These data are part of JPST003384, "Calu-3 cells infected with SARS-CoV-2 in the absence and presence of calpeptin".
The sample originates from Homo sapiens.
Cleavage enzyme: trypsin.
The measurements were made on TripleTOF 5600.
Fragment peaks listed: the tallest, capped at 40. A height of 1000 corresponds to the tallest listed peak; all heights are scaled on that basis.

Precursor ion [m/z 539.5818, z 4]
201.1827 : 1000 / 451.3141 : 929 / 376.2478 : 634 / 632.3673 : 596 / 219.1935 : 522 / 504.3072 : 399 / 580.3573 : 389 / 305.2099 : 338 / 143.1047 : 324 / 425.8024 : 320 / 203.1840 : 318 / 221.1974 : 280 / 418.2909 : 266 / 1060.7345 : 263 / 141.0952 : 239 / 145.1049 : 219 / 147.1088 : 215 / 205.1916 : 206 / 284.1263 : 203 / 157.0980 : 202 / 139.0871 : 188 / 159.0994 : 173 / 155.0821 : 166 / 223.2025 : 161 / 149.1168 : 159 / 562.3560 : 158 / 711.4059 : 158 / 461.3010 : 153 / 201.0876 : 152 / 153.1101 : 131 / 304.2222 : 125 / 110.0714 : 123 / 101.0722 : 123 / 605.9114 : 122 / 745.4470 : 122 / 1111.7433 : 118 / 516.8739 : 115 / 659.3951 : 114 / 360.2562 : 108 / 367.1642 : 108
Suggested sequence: [iTRAQ8plex]-AQQLAEVEVK[iTRAQ8plex]K[iTRAQ8plex] [99%]
Mods: an iTRAQ 8-plex tag on the N-terminus, an iTRAQ 8-plex tag on K10 and an iTRAQ 8-plex tag on K11 | Calculated mass: 2154.3140 Da | Bonds covered: 7 of 10 | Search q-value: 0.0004 | Organism: Homo sapiens | Residues the ladder does not order: A5-E6, E8-K10
Fragment assignments: 451.3141 (y1) | 1111.7433 (y4) | 605.9114 (y5^2) | 376.2478 (b1) | 504.3072 (b2) | 632.3673 (b3) | 745.4470 (b4) | 101.0722 (imm(Q)) | 305.2099 (cleaved tag)